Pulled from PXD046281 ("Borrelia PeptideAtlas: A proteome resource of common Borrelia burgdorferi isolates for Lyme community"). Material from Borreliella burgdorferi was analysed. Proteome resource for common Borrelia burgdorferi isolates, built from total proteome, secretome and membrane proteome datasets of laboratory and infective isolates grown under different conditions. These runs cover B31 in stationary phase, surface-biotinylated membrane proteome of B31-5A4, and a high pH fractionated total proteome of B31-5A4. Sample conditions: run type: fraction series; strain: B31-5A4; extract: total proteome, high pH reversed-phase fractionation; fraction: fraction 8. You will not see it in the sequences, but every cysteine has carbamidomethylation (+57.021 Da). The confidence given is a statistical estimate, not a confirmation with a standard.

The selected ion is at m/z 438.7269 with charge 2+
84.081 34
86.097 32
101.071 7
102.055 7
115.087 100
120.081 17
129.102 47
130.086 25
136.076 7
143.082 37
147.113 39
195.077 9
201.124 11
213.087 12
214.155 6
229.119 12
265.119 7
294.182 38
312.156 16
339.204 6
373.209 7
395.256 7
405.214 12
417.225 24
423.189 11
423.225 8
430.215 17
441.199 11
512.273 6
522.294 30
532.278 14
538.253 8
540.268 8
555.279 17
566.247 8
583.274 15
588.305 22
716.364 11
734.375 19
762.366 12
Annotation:
y1 +K 147.113
y2 +F 294.182
y4 +N[Deamidated]I 522.294
b5 583.274
y1-18 129.102
y1-17 130.086
b5-17 566.247
a5 555.279
prec-17^2+ 430.215
imm(K-17) 84.081
imm(L/I) 86.097
imm(Q) 101.071
imm(F) 120.081
Putative peptide: [Gln->pyro-Glu]-QKDN[Deamidated]IFK
Confidence: 98%
PTMs: cyclisation to pyroglutamate on the N-terminus and deamidation on N4; Formula: C40H61N9O13; Monoisotopic mass: 875.4389 Da; Precursor error: +0.4 ppm; Precursor neutral mass: 875.439 Da; Order taken from the database: Q1-D3, N4-I5